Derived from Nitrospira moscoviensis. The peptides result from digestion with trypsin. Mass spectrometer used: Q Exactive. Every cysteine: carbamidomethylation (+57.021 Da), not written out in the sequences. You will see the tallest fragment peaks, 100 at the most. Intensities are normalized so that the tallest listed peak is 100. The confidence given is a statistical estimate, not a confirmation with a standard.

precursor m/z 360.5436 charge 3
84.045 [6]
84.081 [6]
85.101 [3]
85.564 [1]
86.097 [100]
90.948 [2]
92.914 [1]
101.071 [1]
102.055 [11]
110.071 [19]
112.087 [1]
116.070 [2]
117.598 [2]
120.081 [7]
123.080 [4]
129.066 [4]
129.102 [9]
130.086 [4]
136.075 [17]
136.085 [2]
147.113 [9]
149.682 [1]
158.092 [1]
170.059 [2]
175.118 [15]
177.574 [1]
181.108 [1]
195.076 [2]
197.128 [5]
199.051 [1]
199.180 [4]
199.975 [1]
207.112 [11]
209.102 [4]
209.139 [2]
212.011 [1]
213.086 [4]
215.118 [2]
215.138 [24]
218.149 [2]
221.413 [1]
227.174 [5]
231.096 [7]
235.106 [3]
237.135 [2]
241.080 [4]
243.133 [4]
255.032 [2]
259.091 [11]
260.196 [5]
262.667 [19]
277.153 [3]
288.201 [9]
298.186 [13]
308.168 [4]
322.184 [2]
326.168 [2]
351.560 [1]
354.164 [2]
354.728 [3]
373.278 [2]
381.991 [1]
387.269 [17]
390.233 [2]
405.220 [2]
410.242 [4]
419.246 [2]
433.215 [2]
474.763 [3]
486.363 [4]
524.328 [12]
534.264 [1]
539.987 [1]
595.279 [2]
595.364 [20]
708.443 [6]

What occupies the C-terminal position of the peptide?
Arginine (R).

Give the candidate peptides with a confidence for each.
LEEIAHVLR (prob. 99%)

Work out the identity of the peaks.
84.045 -> imm(E-18) | 86.097 -> imm(L/I) | 102.055 -> imm(E) | 110.071 -> imm(H) | 112.087 -> imm(R-17) | 158.092 -> y1-17 | 175.118 -> y1 | 181.108 -> internal-AH-28 | 209.102 -> internal-AH | 209.139 -> internal-HV-28 | 215.138 -> a2 | 231.096 -> internal-EE-28 | 237.135 -> internal-HV | 241.080 -> internal-EE-18 | 243.133 -> b2 | 259.091 -> internal-EE | 262.667 -> y4(2+) | 288.201 -> y2 | 298.186 -> y5(2+) | 308.168 -> internal-AHV | 322.184 -> internal-IAH | 354.164 -> b3-18 | 354.728 -> y6(2+) | 387.269 -> y3 | 410.242 -> y7-18(2+) | 419.246 -> y7(2+) | 474.763 -> y8-18(2+) | 524.328 -> y4 | 595.364 -> y5 | 708.443 -> y6